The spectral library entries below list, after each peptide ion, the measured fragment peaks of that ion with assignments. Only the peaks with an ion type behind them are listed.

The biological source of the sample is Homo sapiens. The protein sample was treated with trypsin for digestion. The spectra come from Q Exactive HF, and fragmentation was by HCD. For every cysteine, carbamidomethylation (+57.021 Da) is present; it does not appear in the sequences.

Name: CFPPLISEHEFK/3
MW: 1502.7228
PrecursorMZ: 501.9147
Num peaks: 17
110.071 14 H immonium
120.081 40 F immonium
129.102 12 y1-H2O
130.086 6 y1-NH3
133.043 23 a1
147.113 16 y1
280.111 100 a2
294.181 15 y2
308.106 7 b2
308.196 15 internal PPL
483.182 5 internal SEHE
550.294 13 y9²⁺
560.281 11 y4
598.819 7 y10²⁺
776.349 14 y6
889.442 7 y7
1099.568 7 y9
Reliability: almost certain

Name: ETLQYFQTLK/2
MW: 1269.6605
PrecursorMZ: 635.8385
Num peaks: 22
101.071 62 Q immonium
102.055 29 a1
120.081 92 F immonium
129.102 97 y1-H2O
130.086 55 y1-NH3
136.076 77 Y immonium
147.113 100 y1
203.102 38 a2
213.087 94 b2-H2O
231.098 35 b2
260.198 27 y2
326.172 34 b3-H2O
343.198 29 internal TLQ
361.245 60 y3
377.182 17 internal FQT
439.197 18 internal QYF
471.295 20 y4-H2O
489.304 37 y4
540.246 17 internal YFQT
910.465 81 y7-NH3
927.496 45 y7
1040.580 29 y8
Reliability: almost certain